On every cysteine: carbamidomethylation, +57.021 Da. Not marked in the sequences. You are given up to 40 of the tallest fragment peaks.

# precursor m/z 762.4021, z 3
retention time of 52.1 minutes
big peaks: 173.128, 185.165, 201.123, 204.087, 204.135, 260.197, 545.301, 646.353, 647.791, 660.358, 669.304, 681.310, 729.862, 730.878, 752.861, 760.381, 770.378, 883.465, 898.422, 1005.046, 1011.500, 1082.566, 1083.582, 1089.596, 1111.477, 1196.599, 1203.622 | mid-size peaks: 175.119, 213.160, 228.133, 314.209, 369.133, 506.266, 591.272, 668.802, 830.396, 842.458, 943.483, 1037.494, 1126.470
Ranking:
  VDREGNVIQANPGFKPSSEIK 90%
Modifications: none
Precursor error: +1.4 ppm
Bonds covered: 7 of 20
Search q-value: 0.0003
Observed mass: 2284.184 Da
Stretches of unproven order: V1-V7, P12-K15, P16-E19, I20-K21
Peak labels:
internal VI-CO: 185.165
internal VI: 213.160
y2: 260.197
b9++: 506.266
y10++: 545.301
y6: 660.358
b7: 770.378
b8: 883.465
b10: 1082.566
y10: 1089.596
b11: 1196.599

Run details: Protease for the digest: trypsin.